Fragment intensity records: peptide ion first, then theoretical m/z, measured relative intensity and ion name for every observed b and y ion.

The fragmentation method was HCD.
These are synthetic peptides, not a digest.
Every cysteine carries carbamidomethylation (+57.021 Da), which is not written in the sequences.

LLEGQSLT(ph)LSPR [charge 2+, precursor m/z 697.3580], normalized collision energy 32
(175.119,15.0) "y(1)";
(227.175,100.0) "b(2)";
(272.172,72.0) "y(2)";
(356.218,19.0) "b(3)";
(359.204,93.0) "y(3)";
(413.239,6.0) "b(4)";
(472.288,38.0) "y(4)";
(541.298,7.0) "b(5)";
(628.330,5.0) "b(6)";
(653.302,11.0) "y(5)";
(766.386,13.0) "y(6)";
(853.418,52.0) "y(7)";
(1038.498,54.0) "y(9)";
(1167.541,36.0) "y(10)"

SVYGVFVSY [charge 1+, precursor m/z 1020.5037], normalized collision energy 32
(182.081,9.4) "y(1)";
(187.108,39.1) "b(2)";
(269.113,46.9) "y(2)";
(350.171,21.9) "b(3)";
(407.193,100.0) "b(4)";
(506.261,34.4) "b(5)";
(515.250,3.1) "y(4)";
(653.329,14.1) "b(6)";
(752.398,1.6) "b(7)"

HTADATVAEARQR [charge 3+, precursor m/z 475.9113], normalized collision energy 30
(175.119,6.0) "y(1)";
(239.114,21.0) "b(2)";
(265.662,20.0) "y(4)^2";
(303.178,2.0) "y(2)";
(365.701,2.0) "y(6)^2";
(415.236,1.0) "y(7)^2";
(425.178,2.0) "b(4)";
(465.759,4.0) "y(8)^2";
(496.215,1.0) "b(5)";
(501.278,32.0) "y(9)^2";
(530.316,3.0) "y(4)";
(558.791,14.0) "y(10)^2";
(594.310,71.0) "y(11)^2";
(597.263,3.0) "b(6)";
(626.307,2.0) "b(12)^2";
(644.834,100.0) "y(12)^2";
(659.358,1.0) "y(5)";
(696.331,1.0) "b(7)";
(730.395,2.0) "y(6)";
(896.411,1.0) "b(9)"

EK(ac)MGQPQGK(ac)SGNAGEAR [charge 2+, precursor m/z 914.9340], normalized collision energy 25
(246.156,6.0) "y(2)";
(300.155,16.0) "b(2)";
(431.196,9.0) "b(3)";
(432.220,6.0) "y(4)";
(503.257,5.0) "y(5)";
(607.300,24.0) "y(12)^2";
(616.276,21.0) "b(5)";
(671.329,3.0) "y(13)^2";
(674.322,9.0) "y(7)";
(699.840,3.0) "y(14)^2";
(761.354,19.0) "y(8)";
(765.360,15.0) "y(15)^2";
(841.387,3.0) "b(7)";
(931.459,3.0) "y(9)";
(988.481,16.0) "y(10)";
(1068.514,5.0) "b(9)";
(1213.592,100.0) "y(12)";
(1341.651,3.0) "y(13)";
(1397.648,3.0) "b(13)";
(1398.672,10.0) "y(14)";
(1529.713,7.0) "y(15)"

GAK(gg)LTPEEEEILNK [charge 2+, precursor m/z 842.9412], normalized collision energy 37
(129.066,3.0) "b(2)";
(147.113,11.0) "y(1)";
(261.156,37.0) "y(2)";
(371.204,100.0) "b(3)";
(374.240,25.0) "y(3)";
(484.288,24.0) "b(4)";
(487.324,19.0) "y(4)";
(550.777,2.0) "y(9)^2";
(585.336,15.0) "b(5)";
(616.366,12.0) "y(5)";
(745.409,7.0) "y(6)";
(874.452,9.0) "y(7)";
(940.473,1.0) "b(8)";
(1003.494,4.0) "y(8)";
(1100.547,46.0) "y(9)";
(1201.595,20.0) "y(10)";
(1314.679,9.0) "y(11)"

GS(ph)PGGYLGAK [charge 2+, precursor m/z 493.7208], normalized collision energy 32
(147.113,25.0) "y(1)";
(218.150,9.0) "y(2)";
(225.027,3.0) "b(2)";
(275.171,22.0) "y(3)";
(381.711,40.0) "y(8)^2";
(388.255,9.0) "y(4)";
(551.319,5.0) "y(5)";
(608.340,15.0) "y(6)";
(665.362,100.0) "y(7)";
(762.414,13.0) "y(8)"

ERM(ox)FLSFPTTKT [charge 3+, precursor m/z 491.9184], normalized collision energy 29
(120.066,5.0) "y(1)";
(217.097,2.0) "b(3)^2";
(248.160,13.0) "y(2)";
(274.158,86.0) "y(5)^2";
(286.151,2.0) "b(2)";
(290.631,4.0) "b(4)^2";
(347.173,4.0) "b(5)^2";
(347.692,9.0) "y(6)^2";
(349.208,14.0) "y(3)";
(390.689,8.0) "b(6)^2";
(433.186,7.0) "b(3)";
(450.256,16.0) "y(4)";
(464.223,2.0) "b(7)^2";
(547.309,100.0) "y(5)";
(580.255,32.0) "b(4)";
(693.339,12.0) "b(5)";
(694.377,10.0) "y(6)";
(780.371,32.0) "b(6)";
(781.409,22.0) "y(7)";
(927.439,13.0) "b(7)"

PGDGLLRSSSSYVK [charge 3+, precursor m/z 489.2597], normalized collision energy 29
(147.113,25.3) "y(1)";
(155.081,5.7) "b(2)";
(246.181,9.2) "y(2)";
(270.108,5.7) "b(3)";
(440.214,2.3) "b(5)";
(485.751,3.4) "b(10)^2";
(513.783,3.4) "y(9)^2";
(529.267,10.3) "b(11)^2";
(570.325,1.1) "y(10)^2";
(598.835,20.7) "y(11)^2";
(610.799,4.6) "b(12)^2";
(656.349,19.5) "y(12)^2";
(670.341,2.3) "y(6)";
(684.859,100.0) "y(13)^2";
(757.373,2.3) "y(7)";
(1057.527,8.0) "b(11)";
(1220.591,6.9) "b(12)"

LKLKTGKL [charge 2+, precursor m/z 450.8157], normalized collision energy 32
(132.102,12.0) "y(1)";
(242.186,29.0) "b(2)";
(260.197,10.0) "y(2)";
(317.218,9.0) "y(3)";
(330.226,1.0) "y(6)^2";
(355.270,11.0) "b(3)";
(385.268,8.0) "b(7)^2";
(394.274,46.0) "y(7)^2";
(418.266,29.0) "y(4)";
(483.365,3.0) "b(4)";
(546.361,36.0) "y(5)";
(584.413,2.0) "b(5)";
(641.434,9.0) "b(6)";
(659.445,100.0) "y(6)";
(769.529,5.0) "b(7)";
(787.540,31.0) "y(7)"

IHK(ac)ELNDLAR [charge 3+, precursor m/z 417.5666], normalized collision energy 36
(175.119,75.0) "y(1)";
(180.124,1.0) "y(3)^2";
(246.156,100.0) "y(2)";
(251.150,77.0) "b(2)";
(275.653,7.0) "b(4)^2";
(332.195,2.0) "b(5)^2";
(359.240,74.0) "y(3)";
(421.256,90.0) "b(3)";
(474.267,58.0) "y(4)";
(550.298,61.0) "b(4)";
(588.310,32.0) "y(5)";
(663.382,8.0) "b(5)";
(701.394,2.0) "y(6)"